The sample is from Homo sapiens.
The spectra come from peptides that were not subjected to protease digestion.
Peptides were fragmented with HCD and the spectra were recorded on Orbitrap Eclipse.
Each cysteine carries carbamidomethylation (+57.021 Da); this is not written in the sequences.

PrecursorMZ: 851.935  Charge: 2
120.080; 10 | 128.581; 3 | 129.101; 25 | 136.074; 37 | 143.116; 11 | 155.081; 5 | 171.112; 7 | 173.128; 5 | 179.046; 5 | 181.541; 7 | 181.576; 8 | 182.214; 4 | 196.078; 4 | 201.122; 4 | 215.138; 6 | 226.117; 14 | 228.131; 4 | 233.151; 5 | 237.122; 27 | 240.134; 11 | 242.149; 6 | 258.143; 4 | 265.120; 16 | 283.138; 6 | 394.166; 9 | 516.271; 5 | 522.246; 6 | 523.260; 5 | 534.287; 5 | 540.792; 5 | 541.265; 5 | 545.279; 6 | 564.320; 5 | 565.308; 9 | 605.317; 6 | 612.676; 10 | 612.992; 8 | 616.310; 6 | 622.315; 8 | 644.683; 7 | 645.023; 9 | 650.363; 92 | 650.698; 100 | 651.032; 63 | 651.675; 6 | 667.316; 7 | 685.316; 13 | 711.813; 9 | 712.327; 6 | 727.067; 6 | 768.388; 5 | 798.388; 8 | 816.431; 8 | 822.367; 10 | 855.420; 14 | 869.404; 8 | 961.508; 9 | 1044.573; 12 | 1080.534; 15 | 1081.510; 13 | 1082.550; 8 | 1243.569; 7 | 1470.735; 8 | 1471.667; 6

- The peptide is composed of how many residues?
  Length: 15 residues.

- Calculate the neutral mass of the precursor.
  Multiplying (m/z − 1.00728) by 2 gives a neutral mass of 1701.855 Da.

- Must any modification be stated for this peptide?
  Modifications to report: none.

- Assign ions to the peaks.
  233.151 (y2 +IT), 265.120 (b2 +TY), 394.166 (b3 +E), 522.246 (b4 +K), 685.316 (b5 +Y), 798.388 (b6 +L), 855.420 (b7 +G), 1080.534 (b9 +PQ), 622.315 (b10²⁺ +Y), 1470.735 (b13 +VAG), 215.138 (y2-H2O), 605.317 (y6-H2O), 667.316 (b5-H2O), 237.122 (a2), 242.149 (int(AGI)), 616.310 (int(PQYVAG)), 136.074 (Imm-Y)

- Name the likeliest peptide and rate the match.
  {"TYEKYLGPQYVAGIT": "almost certain, 99%"}

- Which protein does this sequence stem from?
  Lactotransferrin (LTF, P02788), residues 677 to 691.

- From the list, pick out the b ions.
  b2, b3, b4, b5, b6, b7, b9, b10 and b13.

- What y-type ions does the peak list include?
  y2.

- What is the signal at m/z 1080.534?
  The peak at m/z 1080.534 is the ion b9, which here means the first 9 residues (TYEKYLGPQ), charge 1+.